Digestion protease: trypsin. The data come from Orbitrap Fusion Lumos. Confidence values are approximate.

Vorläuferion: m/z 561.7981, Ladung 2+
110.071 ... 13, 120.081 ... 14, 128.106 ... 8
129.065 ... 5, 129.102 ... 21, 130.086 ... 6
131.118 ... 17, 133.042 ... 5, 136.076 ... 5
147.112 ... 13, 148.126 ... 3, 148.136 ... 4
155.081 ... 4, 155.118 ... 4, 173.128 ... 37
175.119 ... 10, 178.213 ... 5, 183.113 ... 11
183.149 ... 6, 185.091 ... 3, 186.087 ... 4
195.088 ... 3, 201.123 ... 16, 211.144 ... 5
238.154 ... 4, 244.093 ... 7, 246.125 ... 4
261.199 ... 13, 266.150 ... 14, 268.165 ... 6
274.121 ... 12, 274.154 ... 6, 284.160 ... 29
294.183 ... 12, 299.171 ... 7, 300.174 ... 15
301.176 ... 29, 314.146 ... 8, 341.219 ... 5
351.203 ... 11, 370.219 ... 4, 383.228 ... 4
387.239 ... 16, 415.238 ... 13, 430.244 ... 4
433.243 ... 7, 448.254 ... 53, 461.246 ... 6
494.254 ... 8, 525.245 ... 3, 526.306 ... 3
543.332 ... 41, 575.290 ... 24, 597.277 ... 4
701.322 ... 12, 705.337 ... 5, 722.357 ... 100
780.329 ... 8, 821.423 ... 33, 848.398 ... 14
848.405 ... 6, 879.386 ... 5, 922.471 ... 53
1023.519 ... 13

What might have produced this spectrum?
VTTVFNSAQR, near certain

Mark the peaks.
175.12 y1, 461.25 y4, 575.29 y5, 722.36 y6, 821.42 y7, 922.47 y8, 1023.52 y9, 201.12 b2, 183.11 b2-18, 284.16 b3-18, 383.23 b4-18, 173.13 a2, 120.08 imm F

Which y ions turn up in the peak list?
y1, y4, y5, y6, y7, y8 and y9.

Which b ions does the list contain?
b2.